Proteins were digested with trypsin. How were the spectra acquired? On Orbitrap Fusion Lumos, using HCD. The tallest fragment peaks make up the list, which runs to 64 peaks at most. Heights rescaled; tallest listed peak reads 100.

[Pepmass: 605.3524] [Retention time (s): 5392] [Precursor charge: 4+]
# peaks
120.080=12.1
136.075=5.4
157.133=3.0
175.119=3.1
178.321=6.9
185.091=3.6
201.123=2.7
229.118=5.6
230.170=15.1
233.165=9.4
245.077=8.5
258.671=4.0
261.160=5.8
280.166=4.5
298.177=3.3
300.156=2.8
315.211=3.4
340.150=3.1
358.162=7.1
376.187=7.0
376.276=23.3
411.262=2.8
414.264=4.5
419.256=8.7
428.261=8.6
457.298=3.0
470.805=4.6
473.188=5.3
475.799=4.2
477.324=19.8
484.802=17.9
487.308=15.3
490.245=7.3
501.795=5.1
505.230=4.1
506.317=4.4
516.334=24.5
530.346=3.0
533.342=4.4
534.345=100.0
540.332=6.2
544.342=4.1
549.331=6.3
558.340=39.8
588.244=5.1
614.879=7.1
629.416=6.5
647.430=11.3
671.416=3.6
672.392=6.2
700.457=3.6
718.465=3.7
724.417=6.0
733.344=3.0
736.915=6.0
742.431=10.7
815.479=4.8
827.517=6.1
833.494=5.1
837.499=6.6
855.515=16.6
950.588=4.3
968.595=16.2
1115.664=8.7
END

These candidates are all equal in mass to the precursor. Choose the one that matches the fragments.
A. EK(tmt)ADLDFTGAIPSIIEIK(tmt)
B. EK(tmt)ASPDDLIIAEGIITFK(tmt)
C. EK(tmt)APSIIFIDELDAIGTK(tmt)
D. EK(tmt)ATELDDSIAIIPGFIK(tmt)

Option: C; peptide: EK(tmt)APSIIFIDELDAIGTK(tmt). The b and y ions that match come to 3 for A, 4 for B, 17 for C and 3 for D.

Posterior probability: 98%
Ions assigned: 120.080 is immonium F; 185.091 is PS internal; 201.123 is SI internal; 229.118 is ID internal; 230.170 is intact tag; 233.165 is IF-CO internal; 245.077 is DE internal; 258.671 is y3-H2O²⁺; 261.160 is IF internal; 280.166 is PSI-H2O internal; 298.177 is PSI internal; 300.156 is LDA internal; 315.211 is y4-H2O²⁺; 340.150 is IDE-H2O internal; 358.162 is IDE internal; 376.187 is FID internal; 376.276 is y1; 411.262 is PSII internal; 419.256 is b6-H2O²⁺; 428.261 is b6²⁺; 473.188 is DELD internal; 475.799 is b7-H2O²⁺; 477.324 is y2; 484.802 is b7²⁺; 487.308 is b2; 505.230 is FIDE internal; 516.334 is y3-H2O; 530.346 is a3; 534.345 is y3; 540.332 is b3-H2O; 549.331 is b8-H2O²⁺; 558.340 is b3; 614.879 is b9²⁺; 629.416 is y4-H2O; 647.430 is y4; 671.416 is PSIIFI internal; 672.392 is b10²⁺; 700.457 is y5-H2O; 718.465 is y5; 724.417 is b5-H2O; 736.915 is b11²⁺; 742.431 is b5; 815.479 is y6-H2O; 827.517 is a6; 833.494 is y6; 837.499 is b6-H2O; 855.515 is b6; 950.588 is b7-H2O; 968.595 is b7; 1115.664 is b8